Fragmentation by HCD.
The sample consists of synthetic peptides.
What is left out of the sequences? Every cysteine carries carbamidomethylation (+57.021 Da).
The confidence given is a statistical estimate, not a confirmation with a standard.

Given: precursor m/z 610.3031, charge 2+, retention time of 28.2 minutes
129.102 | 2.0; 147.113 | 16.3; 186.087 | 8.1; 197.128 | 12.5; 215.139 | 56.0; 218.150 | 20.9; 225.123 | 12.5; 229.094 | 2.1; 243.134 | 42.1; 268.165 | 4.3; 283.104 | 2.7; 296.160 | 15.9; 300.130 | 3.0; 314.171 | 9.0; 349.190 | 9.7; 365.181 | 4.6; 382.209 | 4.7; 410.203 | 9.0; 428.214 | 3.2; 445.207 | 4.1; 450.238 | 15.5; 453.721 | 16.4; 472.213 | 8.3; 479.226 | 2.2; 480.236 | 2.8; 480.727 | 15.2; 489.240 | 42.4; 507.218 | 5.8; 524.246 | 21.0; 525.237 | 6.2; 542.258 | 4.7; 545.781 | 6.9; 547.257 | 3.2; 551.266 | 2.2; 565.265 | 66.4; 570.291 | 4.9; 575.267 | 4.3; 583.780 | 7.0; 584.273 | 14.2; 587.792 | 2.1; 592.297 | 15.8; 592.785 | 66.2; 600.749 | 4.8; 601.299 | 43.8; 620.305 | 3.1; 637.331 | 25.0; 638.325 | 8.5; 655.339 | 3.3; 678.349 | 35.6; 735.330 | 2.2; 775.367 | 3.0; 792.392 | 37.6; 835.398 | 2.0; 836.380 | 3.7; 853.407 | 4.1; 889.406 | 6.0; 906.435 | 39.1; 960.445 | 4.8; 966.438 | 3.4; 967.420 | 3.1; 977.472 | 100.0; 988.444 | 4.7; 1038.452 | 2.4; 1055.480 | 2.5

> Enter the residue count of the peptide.
Residues: 11.

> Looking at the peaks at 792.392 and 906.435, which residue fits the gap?
The residue mass of asparagine (N) is 114.043, which matches the gap of 114.043.

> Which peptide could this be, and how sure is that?
EIANNIDTMAK
Match confidence: secure

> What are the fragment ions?
129.102  y1-H2O
147.113  y1
186.087  internal-AN
215.139  a2
218.150  y2
225.123  b2-H2O
229.094  internal-NN
243.134  b2
296.160  b3-H2O
300.130  internal-ANN
314.171  b3
349.190  y3
410.203  b4-H2O
428.214  b4
445.207  y8-NH3^2
450.238  y4
453.721  y8^2
480.236  y9-H2O^2
480.727  y9-NH3^2
489.240  y9^2
524.246  b5-H2O
542.258  b5
545.781  y10^2
547.257  y5-H2O
565.265  y5
601.299  parent-H2O^2
637.331  b6-H2O
655.339  b6
678.349  y6
775.367  y7-NH3
792.392  y7
853.407  b8-H2O
889.406  y8-NH3
906.435  y8
960.445  y9-NH3
977.472  y9
1055.480  b10-H2O

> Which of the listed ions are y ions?
y1, y2, y3, y4, y5, y6, y7, y8, y9 and y10.